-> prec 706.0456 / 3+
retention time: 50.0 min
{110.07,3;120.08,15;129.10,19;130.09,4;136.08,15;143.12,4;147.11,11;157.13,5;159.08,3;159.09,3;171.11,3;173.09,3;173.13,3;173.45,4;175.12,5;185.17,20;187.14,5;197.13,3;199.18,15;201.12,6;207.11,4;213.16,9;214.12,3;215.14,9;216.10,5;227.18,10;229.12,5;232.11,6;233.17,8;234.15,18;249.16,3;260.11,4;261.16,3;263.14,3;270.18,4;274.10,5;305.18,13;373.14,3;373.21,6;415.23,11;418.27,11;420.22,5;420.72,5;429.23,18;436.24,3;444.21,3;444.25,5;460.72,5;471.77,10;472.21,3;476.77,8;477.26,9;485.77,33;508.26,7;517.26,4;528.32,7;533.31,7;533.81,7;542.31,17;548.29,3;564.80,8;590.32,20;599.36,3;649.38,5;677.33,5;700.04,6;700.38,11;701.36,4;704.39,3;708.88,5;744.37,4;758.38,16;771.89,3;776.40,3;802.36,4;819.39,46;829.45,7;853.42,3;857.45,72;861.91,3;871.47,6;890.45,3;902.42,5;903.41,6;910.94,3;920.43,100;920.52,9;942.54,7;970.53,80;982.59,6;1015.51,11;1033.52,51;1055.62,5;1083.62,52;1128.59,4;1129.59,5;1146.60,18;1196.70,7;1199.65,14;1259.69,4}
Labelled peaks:
m/z 147.11: y(1)
m/z 234.15: y(2)
m/z 305.18: y(3)
m/z 418.27: y(4)
m/z 590.32: y(6)
m/z 819.39: y(8)
m/z 920.43: y(9)
m/z 460.72: y(9)++
m/z 1033.52: y(10)
m/z 517.26: y(10)++
m/z 1146.60: y(11)
m/z 1259.69: y(12)
m/z 229.12: b(2)
m/z 701.36: b(6)
m/z 758.38: b(7)
m/z 857.45: b(8)
m/z 429.23: b(8)++
m/z 970.53: b(9)
m/z 485.77: b(9)++
m/z 1083.62: b(10)
m/z 542.31: b(10)++
m/z 1196.70: b(11)
m/z 649.38: b(12)++
m/z 129.10: y(1)-H2O
m/z 130.09: y(1)-NH3
m/z 802.36: y(8)-NH3
m/z 902.42: y(9)-H2O
m/z 903.41: y(9)-NH3
m/z 1015.51: y(10)-H2O
m/z 508.26: y(10)-H2O++
m/z 1128.59: y(11)-H2O
m/z 564.80: y(11)-H2O++
m/z 420.22: b(8)-H2O++
m/z 420.72: b(8)-NH3++
m/z 476.77: b(9)-H2O++
m/z 477.26: b(9)-NH3++
m/z 533.31: b(10)-H2O++
m/z 533.81: b(10)-NH3++
m/z 201.12: a(2)
m/z 829.45: a(8)
m/z 942.54: a(9)
m/z 1055.62: a(10)
m/z 700.04: precursor-H2O+++
m/z 700.38: precursor-NH3+++
m/z 159.08: internal TG
m/z 185.17: internal VL-CO
m/z 187.14: internal LT-CO
m/z 197.13: internal LT-H2O
m/z 199.18: internal LL-CO
m/z 213.16: internal VL
m/z 215.14: internal LT
m/z 216.10: internal NT
m/z 227.18: internal LL
m/z 270.18: internal GVL
m/z 444.21: internal LTND
m/z 1129.59: y(11)-H2O isotope
Leading candidate: LDRNTTGVLLLTNDGDLASK
ID confidence: high, 95%
Chemical formula: C89H154N26O33

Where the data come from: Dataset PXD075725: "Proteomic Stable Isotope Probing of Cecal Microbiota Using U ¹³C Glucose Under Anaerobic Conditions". Recorded for this sample: organism: mouse cecal microbiota; treatment: 100% U-13C glucose labelling; medium: deoxygenated M9 medium with 0.3 g/L sodium thioglycolate; setting: anaerobic incubation. Peptides were generated by digestion with trypsin. Spectra from Orbitrap Fusion Lumos, fragmentation method HCD.